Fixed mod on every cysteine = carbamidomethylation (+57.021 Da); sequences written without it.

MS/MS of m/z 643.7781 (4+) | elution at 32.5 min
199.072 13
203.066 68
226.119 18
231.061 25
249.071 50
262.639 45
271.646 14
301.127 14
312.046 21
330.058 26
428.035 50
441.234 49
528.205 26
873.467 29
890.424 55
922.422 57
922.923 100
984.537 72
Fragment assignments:
- 249.071: y2
- 441.234: b3
- 271.646: b4^2
- 984.537: b9
- 922.422: b17^2
- 231.061: y2-H2O
- 262.639: b4-H2O^2
- 203.066: SD internal
- 226.119: PQ internal
- 922.923: b17^2 iso1
Best candidate: RFHTLSGGKPQM(ox)EGADDYTESDD
Posterior probability: 0.60
Precursor neutral mass: 2571.083 Da

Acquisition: In terms of species, the sample is from Klebsiella pneumoniae. The sample: extract: phosphopeptide enrichment. Protease: trypsin. Instrument of acquisition: TripleTOF 5600.